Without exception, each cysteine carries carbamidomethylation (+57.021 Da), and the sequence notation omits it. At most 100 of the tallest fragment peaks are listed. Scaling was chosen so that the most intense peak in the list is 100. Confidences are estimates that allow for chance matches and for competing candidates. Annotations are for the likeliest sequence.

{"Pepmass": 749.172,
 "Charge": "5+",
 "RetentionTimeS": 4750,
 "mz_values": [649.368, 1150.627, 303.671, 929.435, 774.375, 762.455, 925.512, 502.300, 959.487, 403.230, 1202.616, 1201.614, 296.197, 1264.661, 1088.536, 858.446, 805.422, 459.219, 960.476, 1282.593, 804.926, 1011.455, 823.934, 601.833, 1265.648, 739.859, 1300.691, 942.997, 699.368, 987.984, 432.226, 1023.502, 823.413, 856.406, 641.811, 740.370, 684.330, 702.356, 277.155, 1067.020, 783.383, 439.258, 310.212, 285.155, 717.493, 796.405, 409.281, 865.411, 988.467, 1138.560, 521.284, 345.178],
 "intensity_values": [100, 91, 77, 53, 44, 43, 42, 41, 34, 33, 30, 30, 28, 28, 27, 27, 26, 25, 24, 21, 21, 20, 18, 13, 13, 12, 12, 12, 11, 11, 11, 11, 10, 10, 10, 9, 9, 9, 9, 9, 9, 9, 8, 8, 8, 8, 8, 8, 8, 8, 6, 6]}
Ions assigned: {"403.230": "y3", "502.300": "y4", "649.368": "y5", "762.455": "y6", "925.512": "y7", "1150.627": "y9", "1264.661": "y10", "804.926": "y13++", "942.997": "y15++", "285.155": "b3", "1138.560": "b11", "1282.593": "b13", "641.811": "b13++", "739.859": "b15++", "783.383": "b16++", "929.435": "b18++", "796.405": "y13-NH3++", "1265.648": "y21-NH3++", "774.375": "b16-H2O++", "856.406": "b17-NH3++", "277.155": "int YI", "345.178": "int SEK", "459.219": "int SEKN", "805.422": "y13++ isotope"}
Rank 1: AVNEGDKVSTHGSPVSYEYISEKNPQYLFVLDR [90%]
Mods: none
Formula: C167H253N43O55
Theoretical neutral mass: 3740.8322 Da
Bond coverage: 14 of 32
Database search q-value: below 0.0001
From protein: Siderophore ABC transporter substrate-binding protein (IGS65_003235, A0AAX1K482)
Protein positions: 244-276
Protein's organism: Streptococcus mutans
Residues the ladder does not order: A1-N3, E4-H11, G12-S13, P14-V15, Y17-E18, Y19-I20, S21-K23, P25-Q26, L31-R33

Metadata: The biological source of the sample is Streptococcus mutans serotype C. Conditions of this sample: material: cytoplasmic membrane; medium: Terleckyj defined medium; genotype: wild type. Proteolysis: trypsin. Spectra were acquired on Q Exactive HF.